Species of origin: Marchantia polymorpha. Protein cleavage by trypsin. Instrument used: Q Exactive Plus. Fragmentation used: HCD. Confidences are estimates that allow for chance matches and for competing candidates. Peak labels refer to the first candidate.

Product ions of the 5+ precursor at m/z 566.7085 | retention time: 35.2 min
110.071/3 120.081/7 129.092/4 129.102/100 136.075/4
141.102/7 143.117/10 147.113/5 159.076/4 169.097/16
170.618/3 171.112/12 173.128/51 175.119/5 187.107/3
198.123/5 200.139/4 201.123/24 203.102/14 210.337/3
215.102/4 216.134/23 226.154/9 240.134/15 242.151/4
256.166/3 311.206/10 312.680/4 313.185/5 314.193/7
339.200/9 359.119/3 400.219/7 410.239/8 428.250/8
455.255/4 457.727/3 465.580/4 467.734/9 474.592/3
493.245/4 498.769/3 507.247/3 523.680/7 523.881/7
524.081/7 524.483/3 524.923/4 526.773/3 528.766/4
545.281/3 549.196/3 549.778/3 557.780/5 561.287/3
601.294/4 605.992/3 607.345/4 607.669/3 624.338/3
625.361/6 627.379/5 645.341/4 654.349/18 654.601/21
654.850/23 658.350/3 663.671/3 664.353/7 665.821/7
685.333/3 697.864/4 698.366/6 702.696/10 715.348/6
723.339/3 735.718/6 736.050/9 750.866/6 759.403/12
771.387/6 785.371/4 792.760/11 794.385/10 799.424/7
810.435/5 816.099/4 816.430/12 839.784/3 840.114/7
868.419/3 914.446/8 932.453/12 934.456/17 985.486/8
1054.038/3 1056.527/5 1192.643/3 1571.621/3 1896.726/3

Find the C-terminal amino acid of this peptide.
Serine, S.

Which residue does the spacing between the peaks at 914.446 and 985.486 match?
Difference 71.040, in line with alanine (A) (residue mass 71.037).

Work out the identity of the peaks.
198.123 [b2-H2O], 203.102 [y2], 216.134 [b2], 240.134 [internal-PAA], 242.151 [internal-AAV], 313.185 [b3], 314.193 [y6++], 339.200 [internal-PAAV], 359.119 [internal-DGDA], 400.219 [y8++], 410.239 [y4-H2O], 428.250 [y4], 455.255 [b5], 457.727 [y9++], 465.580 [y15+++], 493.245 [y10++], 523.680 [y28^5], 523.881 [y28^5 13C], 524.081 [y28^5 13C2], 528.766 [y11++], 607.345 [b7-H2O], 625.361 [b7], 627.379 [y6], 645.341 [y20+++], 654.349 [b14++], 654.850 [b14++ 13C], 664.353 [y21+++], 697.864 [y15++], 698.366 [y15++ 13C], 702.696 [y22+++], 735.718 [y23+++], 736.050 [y23+++ 13C], 759.403 [y24+++], 799.424 [y8], 810.435 [y17++], 816.099 [y26+++], 816.430 [y26+++ 13C], 839.784 [y27+++], 840.114 [y27+++ 13C], 914.446 [y9], 985.486 [y10], 1056.527 [y11], 1192.643 [b13-H2O]

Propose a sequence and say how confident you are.
SKPAAVAVDGDAKPKPAAVAADGDAKPKPS, very strong